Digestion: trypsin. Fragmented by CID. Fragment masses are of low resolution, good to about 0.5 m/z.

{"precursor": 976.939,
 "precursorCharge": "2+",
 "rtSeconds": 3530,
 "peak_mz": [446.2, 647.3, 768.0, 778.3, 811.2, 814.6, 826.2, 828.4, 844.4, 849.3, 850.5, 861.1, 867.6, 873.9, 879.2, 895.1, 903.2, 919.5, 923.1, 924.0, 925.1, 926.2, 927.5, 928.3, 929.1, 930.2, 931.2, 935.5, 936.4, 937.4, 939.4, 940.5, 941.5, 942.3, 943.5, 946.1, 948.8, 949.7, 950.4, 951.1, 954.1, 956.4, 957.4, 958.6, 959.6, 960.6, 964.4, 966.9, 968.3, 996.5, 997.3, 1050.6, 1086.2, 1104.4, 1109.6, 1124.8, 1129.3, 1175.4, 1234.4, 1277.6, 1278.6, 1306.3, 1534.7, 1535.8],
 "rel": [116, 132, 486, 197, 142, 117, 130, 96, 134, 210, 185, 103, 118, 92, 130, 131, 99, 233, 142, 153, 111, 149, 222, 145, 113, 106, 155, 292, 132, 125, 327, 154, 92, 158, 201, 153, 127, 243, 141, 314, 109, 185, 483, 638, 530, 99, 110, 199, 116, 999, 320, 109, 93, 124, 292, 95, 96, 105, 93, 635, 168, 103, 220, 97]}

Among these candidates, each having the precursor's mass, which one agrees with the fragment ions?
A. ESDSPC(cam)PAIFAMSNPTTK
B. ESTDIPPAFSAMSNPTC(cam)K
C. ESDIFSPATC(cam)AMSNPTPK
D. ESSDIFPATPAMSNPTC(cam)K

It is A, ESDSPC(cam)PAIFAMSNPTTK. How many b and y ions does each candidate match? 15 for A, 2 for B, 2 for C and 3 for D.

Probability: 0.99
Interpreted peaks:
446.2,y4
647.3,y6
768.0,y14^2+
778.3,y7
826.2,b8-18
844.4,b8
849.3,y8
939.4,b9-18
940.5,b9-18 13C
957.4,b9
996.5,y9
997.3,y9 13C
1104.4,b10
1109.6,y10
1175.4,b11
1277.6,y12
1278.6,y12 13C
1534.7,y14
1535.8,y14 13C